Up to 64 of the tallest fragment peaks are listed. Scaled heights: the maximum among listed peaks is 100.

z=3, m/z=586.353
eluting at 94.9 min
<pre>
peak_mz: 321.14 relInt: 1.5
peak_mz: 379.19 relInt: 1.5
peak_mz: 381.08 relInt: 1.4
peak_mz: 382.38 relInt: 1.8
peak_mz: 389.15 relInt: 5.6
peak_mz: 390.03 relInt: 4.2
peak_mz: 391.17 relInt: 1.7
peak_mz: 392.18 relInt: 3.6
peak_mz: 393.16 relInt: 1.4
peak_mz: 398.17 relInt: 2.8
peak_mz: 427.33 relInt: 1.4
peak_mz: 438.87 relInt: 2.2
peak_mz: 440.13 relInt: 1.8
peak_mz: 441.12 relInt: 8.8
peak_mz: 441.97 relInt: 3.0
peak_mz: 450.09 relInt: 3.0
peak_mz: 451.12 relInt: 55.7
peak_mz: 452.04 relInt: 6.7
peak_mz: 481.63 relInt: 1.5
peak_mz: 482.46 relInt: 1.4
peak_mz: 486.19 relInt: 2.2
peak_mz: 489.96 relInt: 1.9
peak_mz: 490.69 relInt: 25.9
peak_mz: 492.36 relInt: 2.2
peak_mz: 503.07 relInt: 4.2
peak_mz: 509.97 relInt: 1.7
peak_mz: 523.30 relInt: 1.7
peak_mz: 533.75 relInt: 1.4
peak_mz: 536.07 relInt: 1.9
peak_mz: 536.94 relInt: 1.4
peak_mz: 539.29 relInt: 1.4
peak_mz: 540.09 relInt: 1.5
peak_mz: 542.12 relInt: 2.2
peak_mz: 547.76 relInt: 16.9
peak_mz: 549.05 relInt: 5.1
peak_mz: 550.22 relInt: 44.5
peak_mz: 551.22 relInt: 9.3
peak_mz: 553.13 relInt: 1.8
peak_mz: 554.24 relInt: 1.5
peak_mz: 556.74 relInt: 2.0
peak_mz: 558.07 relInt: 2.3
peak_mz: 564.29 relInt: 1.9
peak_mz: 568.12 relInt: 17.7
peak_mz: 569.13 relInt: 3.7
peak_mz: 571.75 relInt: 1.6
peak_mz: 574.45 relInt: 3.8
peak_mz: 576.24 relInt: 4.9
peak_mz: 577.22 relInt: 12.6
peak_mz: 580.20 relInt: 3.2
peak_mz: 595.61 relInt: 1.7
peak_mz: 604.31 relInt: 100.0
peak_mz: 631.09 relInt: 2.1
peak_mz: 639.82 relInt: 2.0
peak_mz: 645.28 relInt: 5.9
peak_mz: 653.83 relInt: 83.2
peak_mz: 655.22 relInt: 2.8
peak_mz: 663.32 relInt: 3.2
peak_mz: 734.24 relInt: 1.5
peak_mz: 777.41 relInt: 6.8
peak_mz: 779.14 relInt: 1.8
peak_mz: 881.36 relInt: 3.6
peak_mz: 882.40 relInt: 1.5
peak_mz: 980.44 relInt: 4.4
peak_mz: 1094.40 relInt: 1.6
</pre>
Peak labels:
y1 451.12
y2 550.22
y3 663.32
y4 777.41
y4 2+ 389.15
y5 2+ 438.87
b1 392.18
b5 881.36
b5 2+ 441.12
b6 980.44
b6 2+ 490.69
b7 2+ 547.76
b8 2+ 604.31
b9 2+ 653.83
y1 13C 452.04
y2 13C 551.22
b5 13C 882.40
Putative peptide: (tmtpro)-SVENFVNLVK(tmtpro) - 0.99
PTMs: a TMTpro tag on the N-terminus and a TMTpro tag on K10
Explained intensity: 74%
Bonds covered: 6 of 9
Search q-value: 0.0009
Protein match: Dedicator of cytokinesis protein 2 (DOCK2, Q92608)
Residues: 1170-1179
Observed mass: 1756.037 Da

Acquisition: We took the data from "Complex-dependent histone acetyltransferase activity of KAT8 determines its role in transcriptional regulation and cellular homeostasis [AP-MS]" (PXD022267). Species: Homo sapiens. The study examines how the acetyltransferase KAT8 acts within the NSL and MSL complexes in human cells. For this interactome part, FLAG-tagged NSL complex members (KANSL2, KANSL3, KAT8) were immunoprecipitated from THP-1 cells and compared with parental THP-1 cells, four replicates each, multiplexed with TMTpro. Conditions of this sample: strain: THP-1; material: cells, anti-FLAG immunoprecipitate; treatment: anti-FLAG pull-down; mixed bait: parental, FLAG-KANSL2, FLAG-KANSL3, FLAG-KAT8. The protein sample was treated with trypsin for digestion. Acquired on Orbitrap Fusion Lumos with CID. Fragment tolerance: 0.5 m/z.